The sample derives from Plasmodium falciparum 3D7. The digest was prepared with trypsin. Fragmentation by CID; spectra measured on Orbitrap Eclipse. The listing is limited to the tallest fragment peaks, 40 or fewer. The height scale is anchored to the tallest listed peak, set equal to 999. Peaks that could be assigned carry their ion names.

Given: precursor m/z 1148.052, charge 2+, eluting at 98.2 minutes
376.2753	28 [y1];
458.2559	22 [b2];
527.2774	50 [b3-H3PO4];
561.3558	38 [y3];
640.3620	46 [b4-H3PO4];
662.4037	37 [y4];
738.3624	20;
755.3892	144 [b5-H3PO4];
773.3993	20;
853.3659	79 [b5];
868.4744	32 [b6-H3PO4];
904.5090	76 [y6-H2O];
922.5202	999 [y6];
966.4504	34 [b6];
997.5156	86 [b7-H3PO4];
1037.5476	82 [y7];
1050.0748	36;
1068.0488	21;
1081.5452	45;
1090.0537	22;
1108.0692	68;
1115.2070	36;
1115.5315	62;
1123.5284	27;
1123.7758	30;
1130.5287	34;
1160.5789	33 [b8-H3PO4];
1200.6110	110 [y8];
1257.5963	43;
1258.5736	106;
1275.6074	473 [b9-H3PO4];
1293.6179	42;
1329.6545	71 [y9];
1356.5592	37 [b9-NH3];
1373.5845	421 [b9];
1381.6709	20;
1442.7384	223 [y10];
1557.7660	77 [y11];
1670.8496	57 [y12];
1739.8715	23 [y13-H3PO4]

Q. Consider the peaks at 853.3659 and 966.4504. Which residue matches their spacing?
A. Here the gap is 113.0845, a match for leucine or isoleucine (L/I) with its residue mass of 113.0841.

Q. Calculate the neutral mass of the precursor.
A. Applying (m/z − 1.00728) × 2 yields 2294.089 Da.

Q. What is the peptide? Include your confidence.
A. (tmt)-NNS(ph)IDLEYDPYTGQK(tmt) (0.99)